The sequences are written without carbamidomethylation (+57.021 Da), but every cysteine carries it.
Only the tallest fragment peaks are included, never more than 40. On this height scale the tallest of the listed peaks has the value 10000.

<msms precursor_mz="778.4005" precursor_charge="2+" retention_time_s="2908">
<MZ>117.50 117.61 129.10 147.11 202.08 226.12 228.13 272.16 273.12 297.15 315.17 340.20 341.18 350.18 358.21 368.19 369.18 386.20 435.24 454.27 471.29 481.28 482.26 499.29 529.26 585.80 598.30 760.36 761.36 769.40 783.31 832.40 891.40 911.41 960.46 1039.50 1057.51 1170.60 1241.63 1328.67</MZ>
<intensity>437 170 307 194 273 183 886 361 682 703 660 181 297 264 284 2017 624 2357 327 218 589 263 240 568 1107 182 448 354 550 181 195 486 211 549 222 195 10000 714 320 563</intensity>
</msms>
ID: LNSAIPQAYYCKK
Confidence in the match: 0.99
Modified residues: only the fixed ones
Monoisotopic mass: 1554.7864 Da
Mass error: -0.0 ppm
From protein: Tryptophan synthase beta chain (trpB, A0A139KLY2)
Position in protein: 147-159
Precursor neutral mass: 1554.786 Da
Assignments:
| m/z | ion |
|---|---|
| 129.10 | y1-H2O |
| 147.11 | y1 |
| 202.08 | internal-NS |
| 226.12 | internal-PQ |
| 228.13 | b2 |
| 272.16 | internal-SAI |
| 273.12 | internal-NSA |
| 297.15 | b3-H2O |
| 315.17 | b3 |
| 358.21 | a4 |
| 368.19 | b4-H2O |
| 369.18 | b4-NH3 |
| 386.20 | b4 |
| 435.24 | y3 |
| 471.29 | a5 |
| 481.28 | b5-H2O |
| 482.26 | b5-NH3 |
| 499.29 | b5 |
| 529.26 | y8(2+) |
| 585.80 | y9(2+) |
| 598.30 | y4 |
| 761.36 | y5 |
| 769.40 | parent-H2O(2+) |
| 783.31 | internal-PQAYYC |
| 832.40 | y6 |
| 960.46 | y7 |
| 1057.51 | y8 |
| 1170.60 | y9 |
| 1241.63 | y10 |
| 1328.67 | y11 |

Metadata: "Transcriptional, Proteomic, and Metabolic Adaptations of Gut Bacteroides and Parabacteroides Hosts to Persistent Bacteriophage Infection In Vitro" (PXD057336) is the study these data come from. The peptides result from digestion with trypsin. Data were collected with HCD fragmentation on Orbitrap Exploris 480.